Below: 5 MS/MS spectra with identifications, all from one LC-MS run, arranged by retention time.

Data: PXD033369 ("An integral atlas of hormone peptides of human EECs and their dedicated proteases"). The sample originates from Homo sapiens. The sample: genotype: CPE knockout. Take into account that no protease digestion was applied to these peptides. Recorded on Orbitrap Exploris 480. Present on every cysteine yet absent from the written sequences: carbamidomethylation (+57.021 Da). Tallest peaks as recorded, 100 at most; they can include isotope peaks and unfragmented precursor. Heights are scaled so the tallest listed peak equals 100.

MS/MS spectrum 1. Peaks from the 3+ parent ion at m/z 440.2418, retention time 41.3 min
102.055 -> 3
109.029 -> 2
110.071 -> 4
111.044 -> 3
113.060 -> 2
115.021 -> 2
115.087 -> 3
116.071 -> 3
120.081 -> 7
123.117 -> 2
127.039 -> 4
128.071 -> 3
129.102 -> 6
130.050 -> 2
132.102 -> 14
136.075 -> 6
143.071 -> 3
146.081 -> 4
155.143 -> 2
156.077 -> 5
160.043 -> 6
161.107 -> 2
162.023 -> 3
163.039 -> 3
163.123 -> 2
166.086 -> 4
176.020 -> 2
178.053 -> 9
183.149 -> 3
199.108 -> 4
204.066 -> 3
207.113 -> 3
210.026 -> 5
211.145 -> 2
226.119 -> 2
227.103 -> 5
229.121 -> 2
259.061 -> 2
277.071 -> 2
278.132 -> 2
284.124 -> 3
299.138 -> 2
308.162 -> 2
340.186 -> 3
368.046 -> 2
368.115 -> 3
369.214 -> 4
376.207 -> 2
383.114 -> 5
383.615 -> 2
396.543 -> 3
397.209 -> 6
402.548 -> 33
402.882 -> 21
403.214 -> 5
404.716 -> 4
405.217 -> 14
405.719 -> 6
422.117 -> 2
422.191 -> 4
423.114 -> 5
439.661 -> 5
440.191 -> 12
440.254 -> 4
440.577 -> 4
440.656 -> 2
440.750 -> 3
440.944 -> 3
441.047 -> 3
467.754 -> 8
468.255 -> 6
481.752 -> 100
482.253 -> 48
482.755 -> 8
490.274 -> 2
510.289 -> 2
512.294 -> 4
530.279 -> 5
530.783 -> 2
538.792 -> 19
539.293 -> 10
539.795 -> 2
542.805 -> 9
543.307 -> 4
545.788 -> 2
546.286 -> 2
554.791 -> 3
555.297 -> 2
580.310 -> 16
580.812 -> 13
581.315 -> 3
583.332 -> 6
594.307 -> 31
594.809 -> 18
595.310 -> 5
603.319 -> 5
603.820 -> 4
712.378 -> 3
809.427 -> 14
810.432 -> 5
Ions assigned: 102.055 immonium E; 110.071 immonium H; 156.077 y1+; 183.149 a2+; 199.108 PE-CO internal; 211.145 b2+; 227.103 PE internal; 284.124 PEG internal; 340.186 b3+; 369.214 a4+; 397.209 b4+; 402.548 y11+++; 402.882 y11+++ isotope; 403.214 y11+++ 2nd isotope; 405.217 y7++; 405.719 y7++ isotope; 481.752 y9-NH3++; 482.253 y9-NH3++ isotope; 482.755 y9-NH3++ 2nd isotope; 490.274 y9++; 510.289 b5+; 512.294 y4+; 545.788 y10-H2O++; 546.286 y10-H2O++ isotope; 554.791 y10++; 555.297 y10++ isotope; 583.332 y5+; 594.307 y11-H2O++; 594.809 y11-H2O++ isotope; 595.310 y11-H2O++ 2nd isotope; 603.319 y11++; 603.820 y11++ isotope; 712.378 y6+; 809.427 y7+; 810.432 y7+ isotope
Top hit: LPEGLPEASRLH
Match confidence: very strong
Bond coverage: 9 of 11

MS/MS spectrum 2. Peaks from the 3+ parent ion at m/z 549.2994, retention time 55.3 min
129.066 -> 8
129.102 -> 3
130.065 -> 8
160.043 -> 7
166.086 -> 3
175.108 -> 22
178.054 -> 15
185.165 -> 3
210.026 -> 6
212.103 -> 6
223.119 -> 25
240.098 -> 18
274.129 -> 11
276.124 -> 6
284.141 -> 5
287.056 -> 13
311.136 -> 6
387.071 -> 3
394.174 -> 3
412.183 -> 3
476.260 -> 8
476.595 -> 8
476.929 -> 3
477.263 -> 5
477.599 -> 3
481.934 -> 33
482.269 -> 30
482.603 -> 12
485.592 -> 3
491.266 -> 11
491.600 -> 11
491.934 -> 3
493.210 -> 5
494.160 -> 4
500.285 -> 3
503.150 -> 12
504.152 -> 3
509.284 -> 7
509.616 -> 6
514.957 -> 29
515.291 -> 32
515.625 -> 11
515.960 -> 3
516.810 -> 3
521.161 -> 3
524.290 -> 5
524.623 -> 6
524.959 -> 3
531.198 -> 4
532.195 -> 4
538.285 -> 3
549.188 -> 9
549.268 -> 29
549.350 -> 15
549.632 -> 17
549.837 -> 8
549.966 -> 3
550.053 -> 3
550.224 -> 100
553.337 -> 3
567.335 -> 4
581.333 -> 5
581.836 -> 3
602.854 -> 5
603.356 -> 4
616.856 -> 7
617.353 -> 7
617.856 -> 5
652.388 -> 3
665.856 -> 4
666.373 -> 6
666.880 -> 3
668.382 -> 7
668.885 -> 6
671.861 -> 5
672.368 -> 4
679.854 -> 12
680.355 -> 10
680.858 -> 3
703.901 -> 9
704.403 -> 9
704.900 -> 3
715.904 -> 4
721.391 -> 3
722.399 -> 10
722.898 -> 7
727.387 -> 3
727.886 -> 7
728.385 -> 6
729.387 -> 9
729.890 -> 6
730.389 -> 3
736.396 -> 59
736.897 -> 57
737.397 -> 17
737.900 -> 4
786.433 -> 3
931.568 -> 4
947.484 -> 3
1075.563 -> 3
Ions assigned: 175.108 y2+; 212.103 a2+; 240.098 b2+; 311.136 b3+; 394.174 b4-H2O+; 412.183 b4+; 538.285 b9++; 553.337 y9++; 668.382 y11++; 668.885 y11++ isotope; 679.854 b11++; 680.355 b11++ isotope; 680.858 b11++ 2nd isotope; 703.901 y12++; 704.403 y12++ isotope; 704.900 y12++ 2nd isotope; 727.387 b12-H2O++; 727.886 b12-NH3++; 728.385 b12-NH3++ isotope; 736.396 b12++; 736.897 b12++ isotope; 737.397 b12++ 2nd isotope; 737.900 b12++ 3rd isotope; 1075.563 b9+
Top hit: (pyro)-QQATEHRLKPWLVG
Match confidence: very strong
Bond coverage: 7 of 13

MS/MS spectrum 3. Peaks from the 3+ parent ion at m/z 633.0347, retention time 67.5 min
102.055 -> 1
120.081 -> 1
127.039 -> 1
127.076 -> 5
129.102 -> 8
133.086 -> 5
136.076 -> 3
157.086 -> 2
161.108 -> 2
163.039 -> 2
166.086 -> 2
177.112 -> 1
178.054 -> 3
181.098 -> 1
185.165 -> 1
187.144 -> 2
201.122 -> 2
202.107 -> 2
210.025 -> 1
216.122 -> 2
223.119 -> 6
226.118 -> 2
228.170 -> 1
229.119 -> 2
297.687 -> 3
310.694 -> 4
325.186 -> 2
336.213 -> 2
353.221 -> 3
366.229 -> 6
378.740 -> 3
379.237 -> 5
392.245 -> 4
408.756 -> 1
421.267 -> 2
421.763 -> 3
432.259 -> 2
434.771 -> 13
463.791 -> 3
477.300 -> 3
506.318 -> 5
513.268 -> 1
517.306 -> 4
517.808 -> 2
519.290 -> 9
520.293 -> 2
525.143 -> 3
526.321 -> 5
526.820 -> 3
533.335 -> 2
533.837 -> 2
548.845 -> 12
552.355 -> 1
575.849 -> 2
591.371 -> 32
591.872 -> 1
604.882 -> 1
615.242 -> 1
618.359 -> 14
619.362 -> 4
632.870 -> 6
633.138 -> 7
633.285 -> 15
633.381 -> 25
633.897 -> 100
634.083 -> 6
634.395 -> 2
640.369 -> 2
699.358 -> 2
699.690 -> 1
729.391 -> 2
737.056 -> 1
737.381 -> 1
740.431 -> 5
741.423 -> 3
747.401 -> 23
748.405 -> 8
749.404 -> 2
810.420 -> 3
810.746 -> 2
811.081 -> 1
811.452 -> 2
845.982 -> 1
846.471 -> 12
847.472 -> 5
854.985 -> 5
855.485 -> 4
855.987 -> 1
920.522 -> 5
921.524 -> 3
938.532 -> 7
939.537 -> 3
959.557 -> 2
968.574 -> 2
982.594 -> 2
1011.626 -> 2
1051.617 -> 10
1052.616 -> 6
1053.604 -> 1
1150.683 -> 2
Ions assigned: 102.055 immonium E; 228.170 b2+; 325.186 VPQ internal; 432.259 y4+; 513.268 PQVST internal; 517.306 b10-H2O++; 517.808 b10-H2O++ isotope; 519.290 y5+; 520.293 y5+ isotope; 552.355 b5+; 575.849 b11++; 618.359 y6+; 619.362 y6+ isotope; 640.369 b12++; 729.391 y7-H2O+; 740.431 b7+; 747.401 y7+; 748.405 y7+ isotope; 749.404 y7+ 2nd isotope; 845.982 b16-H2O++; 846.471 y8+; 847.472 y8+ isotope; 854.985 b16++; 855.485 b16++ isotope; 855.987 b16++ 2nd isotope; 920.522 b9-H2O+; 921.524 b9-H2O+ isotope; 938.532 b9+; 939.537 b9+ isotope; 959.557 y9+; 1051.617 b10+; 1052.616 b10+ isotope; 1150.683 b11+
Top hit: KVPQVSTPTLVEVSRSLG
Match confidence: very strong
Bond coverage: 10 of 17

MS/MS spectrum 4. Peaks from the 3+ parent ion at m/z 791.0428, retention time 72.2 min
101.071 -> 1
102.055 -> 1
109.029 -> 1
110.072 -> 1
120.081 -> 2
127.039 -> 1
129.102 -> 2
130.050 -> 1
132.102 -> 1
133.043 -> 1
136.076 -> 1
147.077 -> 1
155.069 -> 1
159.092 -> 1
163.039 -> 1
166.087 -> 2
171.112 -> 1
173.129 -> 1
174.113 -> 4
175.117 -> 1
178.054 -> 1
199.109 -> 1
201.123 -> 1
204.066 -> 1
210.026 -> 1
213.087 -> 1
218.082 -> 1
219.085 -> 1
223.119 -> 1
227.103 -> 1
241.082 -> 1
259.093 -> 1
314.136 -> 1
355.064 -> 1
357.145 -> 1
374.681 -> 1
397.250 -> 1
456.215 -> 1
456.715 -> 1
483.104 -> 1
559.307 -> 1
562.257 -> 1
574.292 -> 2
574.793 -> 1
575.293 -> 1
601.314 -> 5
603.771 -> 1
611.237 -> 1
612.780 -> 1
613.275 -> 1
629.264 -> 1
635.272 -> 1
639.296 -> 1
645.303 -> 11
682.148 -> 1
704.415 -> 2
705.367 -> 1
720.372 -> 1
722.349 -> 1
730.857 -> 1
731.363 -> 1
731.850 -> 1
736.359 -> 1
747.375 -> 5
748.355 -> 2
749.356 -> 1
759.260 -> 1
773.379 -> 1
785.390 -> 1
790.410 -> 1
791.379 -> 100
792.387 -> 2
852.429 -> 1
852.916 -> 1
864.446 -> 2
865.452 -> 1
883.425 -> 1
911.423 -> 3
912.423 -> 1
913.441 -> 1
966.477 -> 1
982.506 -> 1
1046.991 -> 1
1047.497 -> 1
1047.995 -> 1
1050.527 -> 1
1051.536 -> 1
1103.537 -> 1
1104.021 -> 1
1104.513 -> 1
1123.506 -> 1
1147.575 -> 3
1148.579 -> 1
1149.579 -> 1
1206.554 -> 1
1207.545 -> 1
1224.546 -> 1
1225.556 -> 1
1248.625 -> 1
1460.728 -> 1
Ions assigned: 110.072 immonium H; 120.081 immonium F; 133.043 immonium C(cam); 136.076 immonium Y; 159.092 immonium W; 166.087 y1+; 173.129 a2+; 201.123 b2+; 314.136 PDT internal; 374.681 b6++; 456.215 b7++; 456.715 b7++ isotope; 562.257 b9++; 574.292 y9++; 574.793 y9++ isotope; 575.293 y9++ 2nd isotope; 603.771 b10-H2O++; 612.780 b10++; 635.272 b5+; 704.415 y6+; 722.349 y12-NH3++; 730.857 y12++; 731.363 y12++ isotope; 748.355 b6+; 749.356 b6+ isotope; 864.446 y7+; 865.452 y7+ isotope; 883.425 a7+; 911.423 b7+; 912.423 b7+ isotope; 1046.991 b17++; 1047.497 b17++ isotope; 1047.995 b17++ 2nd isotope; 1050.527 y8+; 1051.536 y8+ isotope; 1103.537 b18++; 1123.506 b9+; 1147.575 y9+; 1148.579 y9+ isotope; 1149.579 y9+ 2nd isotope; 1206.554 b10-H2O+; 1224.546 b10+; 1225.556 b10+ isotope; 1248.625 y10+; 1460.728 y12+
Top hit: SIHCHLYPDTPWCPRTAIF
Match confidence: very strong
Bond coverage: 11 of 18

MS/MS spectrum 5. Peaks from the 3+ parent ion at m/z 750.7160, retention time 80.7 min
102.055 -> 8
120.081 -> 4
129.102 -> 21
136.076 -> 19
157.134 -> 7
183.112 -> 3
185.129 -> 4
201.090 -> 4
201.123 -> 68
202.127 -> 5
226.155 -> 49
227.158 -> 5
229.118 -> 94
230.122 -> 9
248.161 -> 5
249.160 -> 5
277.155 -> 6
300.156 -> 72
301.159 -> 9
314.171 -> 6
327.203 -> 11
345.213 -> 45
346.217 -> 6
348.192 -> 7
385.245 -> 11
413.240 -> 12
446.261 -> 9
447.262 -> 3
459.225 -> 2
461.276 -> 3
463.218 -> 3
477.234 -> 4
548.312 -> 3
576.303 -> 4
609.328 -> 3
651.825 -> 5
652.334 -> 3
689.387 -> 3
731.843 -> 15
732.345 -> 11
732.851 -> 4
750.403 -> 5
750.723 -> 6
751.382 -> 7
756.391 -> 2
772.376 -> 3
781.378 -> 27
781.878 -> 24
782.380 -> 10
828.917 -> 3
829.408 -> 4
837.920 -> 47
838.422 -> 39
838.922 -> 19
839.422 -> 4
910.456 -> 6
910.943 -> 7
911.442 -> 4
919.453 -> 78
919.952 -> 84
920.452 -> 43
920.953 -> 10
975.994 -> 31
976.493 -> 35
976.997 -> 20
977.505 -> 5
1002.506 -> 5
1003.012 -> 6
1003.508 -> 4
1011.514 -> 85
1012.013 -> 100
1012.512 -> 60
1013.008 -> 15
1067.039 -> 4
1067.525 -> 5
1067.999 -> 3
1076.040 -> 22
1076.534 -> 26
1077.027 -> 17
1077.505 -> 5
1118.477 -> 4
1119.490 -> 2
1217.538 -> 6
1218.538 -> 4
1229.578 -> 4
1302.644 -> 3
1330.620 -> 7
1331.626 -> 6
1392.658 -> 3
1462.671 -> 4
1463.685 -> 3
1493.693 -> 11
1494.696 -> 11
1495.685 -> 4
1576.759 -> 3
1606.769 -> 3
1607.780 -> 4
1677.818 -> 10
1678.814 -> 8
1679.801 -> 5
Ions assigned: 102.055 y1-H2O+; 120.081 immonium F; 136.076 immonium Y; 157.134 AL-CO internal; 185.129 AL internal; 201.123 a2+; 202.127 a2+ isotope; 226.155 PK internal; 227.158 PK internal isotope; 229.118 b2+; 230.122 b2+ isotope; 248.161 y2+; 249.160 LY-CO internal; 277.155 LY internal; 300.156 b3+; 301.159 b3+ isotope; 314.171 EAL internal; 327.203 y3-H2O+; 345.213 y3+; 346.217 y3+ isotope; 348.192 ALY internal; 385.245 a4+; 413.240 b4+; 446.261 y4+; 447.262 y4+ isotope; 461.276 ALYL internal; 477.234 EALY internal; 548.312 a5+; 576.303 b5+; 609.328 y5+; 651.825 y11++; 689.387 b6+; 731.843 y12++; 732.345 y12++ isotope; 732.851 y12++ 2nd isotope; 756.391 y6+; 772.376 y13-H2O++; 781.378 y13++; 781.878 y13++ isotope; 782.380 y13++ 2nd isotope; 828.917 y14-H2O++; 829.408 y14-NH3++; 837.920 y14++; 838.422 y14++ isotope; 838.922 y14++ 2nd isotope; 839.422 y14++ 3rd isotope; 910.943 y15-NH3++; 911.442 y15-NH3++ isotope; 919.453 y15++; 919.952 y15++ isotope; 920.452 y15++ 2nd isotope; 920.953 y15++ 3rd isotope; 975.994 y16++; 976.493 y16++ isotope; 976.997 y16++ 2nd isotope; 977.505 y16++ 3rd isotope; 1002.506 y17-H2O++; 1003.012 y17-H2O++ isotope; 1003.508 y17-H2O++ 2nd isotope; 1011.514 y17++; 1012.013 y17++ isotope; 1012.512 y17++ 2nd isotope; 1013.008 y17++ 3rd isotope; 1067.525 y18-NH3++; 1076.040 y18++; 1076.534 y18++ isotope; 1077.027 y18++ 2nd isotope; 1302.644 y11+; 1462.671 y12+; 1463.685 y12+ isotope
Top hit: VEALYLVCGERGFFYTPKT
Match confidence: very strong
Bond coverage: 13 of 18